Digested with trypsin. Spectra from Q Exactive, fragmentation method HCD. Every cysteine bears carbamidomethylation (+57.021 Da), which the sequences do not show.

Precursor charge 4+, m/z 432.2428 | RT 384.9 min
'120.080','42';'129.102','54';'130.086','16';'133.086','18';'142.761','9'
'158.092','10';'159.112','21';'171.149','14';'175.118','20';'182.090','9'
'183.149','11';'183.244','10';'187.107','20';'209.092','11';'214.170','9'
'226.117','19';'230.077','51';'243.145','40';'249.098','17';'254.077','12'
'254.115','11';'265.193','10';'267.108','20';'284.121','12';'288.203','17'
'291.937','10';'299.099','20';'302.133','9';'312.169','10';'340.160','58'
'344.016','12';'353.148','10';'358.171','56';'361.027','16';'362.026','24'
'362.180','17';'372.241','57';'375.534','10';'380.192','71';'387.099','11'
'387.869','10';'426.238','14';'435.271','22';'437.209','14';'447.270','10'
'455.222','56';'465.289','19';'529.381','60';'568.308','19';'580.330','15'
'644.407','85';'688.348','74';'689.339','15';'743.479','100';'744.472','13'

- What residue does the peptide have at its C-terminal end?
  That is lysine (K).

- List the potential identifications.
  NKDPLNDSVVDLLRK
Confidence: very strong

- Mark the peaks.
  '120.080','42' none;'129.102','54' y1-18;'130.086','16' y1-17;'133.086','18' none;'142.761','9' none
'158.092','10' none;'159.112','21' internal SV-28;'171.149','14' none;'175.118','20' none;'182.090','9' none
'183.149','11' none;'183.244','10' none;'187.107','20' internal SV;'209.092','11' none;'214.170','9' none
'226.117','19' b2-17;'230.077','51' internal ND;'243.145','40' b2;'249.098','17' none;'254.077','12' none
'254.115','11' none;'265.193','10' y4^2+;'267.108','20' none;'284.121','12' internal DSV-18;'288.203','17' none
'291.937','10' none;'299.099','20' none;'302.133','9' internal DSV;'312.169','10' none;'340.160','58' b3-18
'344.016','12' none;'353.148','10' none;'358.171','56' b3;'361.027','16' none;'362.026','24' none
'362.180','17' none;'372.241','57' y6^2+;'375.534','10' none;'380.192','71' none;'387.099','11' none
'387.869','10' none;'426.238','14' none;'435.271','22' none;'437.209','14' b4-18;'447.270','10' none
'455.222','56' b4;'465.289','19' y8^2+;'529.381','60' y4;'568.308','19' b5;'580.330','15' none
'644.407','85' y5;'688.348','74' none;'689.339','15' none;'743.479','100' y6;'744.472','13' none

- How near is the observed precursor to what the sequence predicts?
  The calculated value is m/z 432.2428, and the resulting error is 0.0 ppm.

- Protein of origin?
  Myosin motor domain-containing protein (TRIADDRAFT_20764, B3RQ46, Trichoplax adhaerens), residues 580 to 594.